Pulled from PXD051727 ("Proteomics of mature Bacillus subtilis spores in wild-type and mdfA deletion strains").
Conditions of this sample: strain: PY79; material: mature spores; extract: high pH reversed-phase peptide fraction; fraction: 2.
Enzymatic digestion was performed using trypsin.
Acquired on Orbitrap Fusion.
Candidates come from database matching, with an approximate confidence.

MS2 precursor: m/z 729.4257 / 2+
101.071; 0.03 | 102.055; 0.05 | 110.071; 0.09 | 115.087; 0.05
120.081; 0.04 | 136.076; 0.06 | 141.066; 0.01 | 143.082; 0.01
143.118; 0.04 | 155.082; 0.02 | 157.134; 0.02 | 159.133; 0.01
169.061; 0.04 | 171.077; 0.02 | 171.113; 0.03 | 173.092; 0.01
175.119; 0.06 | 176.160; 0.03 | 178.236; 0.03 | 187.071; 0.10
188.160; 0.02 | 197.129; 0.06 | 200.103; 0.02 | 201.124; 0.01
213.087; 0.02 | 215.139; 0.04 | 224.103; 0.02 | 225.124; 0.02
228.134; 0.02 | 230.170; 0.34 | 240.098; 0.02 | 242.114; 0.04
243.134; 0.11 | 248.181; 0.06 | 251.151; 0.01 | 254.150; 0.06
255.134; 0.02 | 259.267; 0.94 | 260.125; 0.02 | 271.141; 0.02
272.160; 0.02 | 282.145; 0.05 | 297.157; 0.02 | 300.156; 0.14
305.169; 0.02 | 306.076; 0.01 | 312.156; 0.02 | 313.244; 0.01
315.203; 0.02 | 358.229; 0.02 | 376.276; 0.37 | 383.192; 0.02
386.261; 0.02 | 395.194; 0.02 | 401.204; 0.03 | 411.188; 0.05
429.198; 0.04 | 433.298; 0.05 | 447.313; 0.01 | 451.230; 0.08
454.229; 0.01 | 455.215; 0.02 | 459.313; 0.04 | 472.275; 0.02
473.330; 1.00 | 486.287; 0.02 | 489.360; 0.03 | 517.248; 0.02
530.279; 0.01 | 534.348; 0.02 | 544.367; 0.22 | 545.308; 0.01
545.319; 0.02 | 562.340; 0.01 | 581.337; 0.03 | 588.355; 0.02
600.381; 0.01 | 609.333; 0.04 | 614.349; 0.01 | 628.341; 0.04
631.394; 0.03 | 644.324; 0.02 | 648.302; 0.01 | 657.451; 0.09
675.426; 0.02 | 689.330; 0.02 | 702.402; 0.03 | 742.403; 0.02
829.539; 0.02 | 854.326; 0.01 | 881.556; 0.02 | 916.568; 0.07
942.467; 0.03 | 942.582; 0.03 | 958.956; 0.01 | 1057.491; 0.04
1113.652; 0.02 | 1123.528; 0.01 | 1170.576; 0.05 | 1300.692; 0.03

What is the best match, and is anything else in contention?
EGLEISTALAPK(tmt) (0.99)

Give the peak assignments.
473.330 (y2); 376.276 (y1); 230.170 (whole tag); 544.367 (y3); 300.156 (b3); 187.071 (b2); 657.451 (y4); 916.568 (y7); 102.055 (a1); 411.188 (b4-H2O); 282.145 (b3-H2O); 242.114 (internal-STA-H2O); 429.198 (b4); 169.061 (b2-H2O); 401.204 (a4); 829.539 (y6); 260.125 (internal-STA); 272.160 (a3)

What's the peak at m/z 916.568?
m/z 916.568 is y7: the last 7 residues (STALAPK), charge 1+.